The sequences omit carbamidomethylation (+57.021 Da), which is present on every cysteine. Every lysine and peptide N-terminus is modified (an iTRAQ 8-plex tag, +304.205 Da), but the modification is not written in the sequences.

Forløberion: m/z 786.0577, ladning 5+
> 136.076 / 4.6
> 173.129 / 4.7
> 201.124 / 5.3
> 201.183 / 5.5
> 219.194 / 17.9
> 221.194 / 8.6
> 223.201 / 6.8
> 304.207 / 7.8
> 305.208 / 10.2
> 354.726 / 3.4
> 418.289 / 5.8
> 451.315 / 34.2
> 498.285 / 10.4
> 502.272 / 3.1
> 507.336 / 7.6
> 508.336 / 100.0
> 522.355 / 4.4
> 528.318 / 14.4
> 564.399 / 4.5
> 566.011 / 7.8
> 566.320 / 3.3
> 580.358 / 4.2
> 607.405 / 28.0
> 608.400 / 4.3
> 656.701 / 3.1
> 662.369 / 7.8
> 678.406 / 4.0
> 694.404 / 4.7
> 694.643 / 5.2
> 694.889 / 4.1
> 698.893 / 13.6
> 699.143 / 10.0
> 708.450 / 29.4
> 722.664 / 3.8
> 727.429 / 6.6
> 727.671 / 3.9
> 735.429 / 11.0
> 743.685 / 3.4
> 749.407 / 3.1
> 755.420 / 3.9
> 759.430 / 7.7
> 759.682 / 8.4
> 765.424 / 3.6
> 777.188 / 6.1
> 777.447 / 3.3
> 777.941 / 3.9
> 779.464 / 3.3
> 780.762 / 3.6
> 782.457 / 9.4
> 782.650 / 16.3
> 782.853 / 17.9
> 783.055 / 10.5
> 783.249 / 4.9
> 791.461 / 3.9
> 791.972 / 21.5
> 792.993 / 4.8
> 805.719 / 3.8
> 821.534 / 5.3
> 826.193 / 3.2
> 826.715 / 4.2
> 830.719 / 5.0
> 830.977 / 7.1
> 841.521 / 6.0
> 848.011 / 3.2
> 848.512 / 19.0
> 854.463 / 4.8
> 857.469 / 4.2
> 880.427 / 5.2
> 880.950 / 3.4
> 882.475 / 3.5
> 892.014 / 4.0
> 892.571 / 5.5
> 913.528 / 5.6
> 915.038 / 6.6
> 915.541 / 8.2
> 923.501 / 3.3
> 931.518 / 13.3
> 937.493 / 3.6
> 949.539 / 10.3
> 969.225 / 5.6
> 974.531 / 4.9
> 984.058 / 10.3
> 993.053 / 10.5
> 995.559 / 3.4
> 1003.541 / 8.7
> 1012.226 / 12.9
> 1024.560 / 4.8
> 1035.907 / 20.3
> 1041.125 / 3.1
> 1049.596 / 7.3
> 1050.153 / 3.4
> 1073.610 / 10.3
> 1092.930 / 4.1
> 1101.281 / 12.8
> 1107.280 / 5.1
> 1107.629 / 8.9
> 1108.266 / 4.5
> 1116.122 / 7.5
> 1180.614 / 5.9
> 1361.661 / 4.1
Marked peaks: 173.129 -> internal IS-CO | 201.124 -> internal IS | 304.207 -> y3++ | 305.208 -> whole tag | 354.726 -> y4++ | 418.289 -> b1 | 451.315 -> y1 | 508.336 -> y2 | 607.405 -> y3 | 678.406 -> b7++ | 708.450 -> y4 | 735.429 -> b8++ | 782.457 -> precursor-H2O^5 | 782.650 -> precursor-NH3^5 | 782.853 -> precursor-NH3^5 isotope | 783.055 -> precursor-NH3^5 2nd isotope | 783.249 -> precursor-NH3^5 3rd isotope | 791.972 -> b9++ | 821.534 -> y5 | 841.521 -> y10++ | 848.512 -> b10++ | 892.014 -> b11++ | 892.571 -> y6 | 915.038 -> y11++ | 915.541 -> y11++ isotope | 931.518 -> b17+++ | 949.539 -> b12++ | 969.225 -> b18+++ | 984.058 -> b13-H2O++ | 993.053 -> b13++ | 1012.226 -> b19+++ | 1035.907 -> b20+++ | 1049.596 -> b14++ | 1073.610 -> b21+++ | 1107.280 -> b22+++ | 1116.122 -> y15++ | 1180.614 -> b16++
Top candidate: LVDKFGSNLISDSLM[Oxidation]DKLEALTVGK
P(correct): 0.99
Competing matches: none in contention
Modified residues: oxidation on M15
Molecular formula: C147[13C]28H297N41[15N]4O52S
Share of listed intensity explained: 59%
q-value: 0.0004
From protein: Tryptophan--tRNA ligase, cytoplasmic (PTTT1_LOCUS34907, A0A8J9TH53)
Observed mass: 3925.252 Da

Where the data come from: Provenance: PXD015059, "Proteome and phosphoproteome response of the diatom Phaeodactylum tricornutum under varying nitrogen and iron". The sample under study is from Phaeodactylum tricornutum. Sample conditions: material: cells. Protease used: trypsin. The data come from LTQ Orbitrap Velos.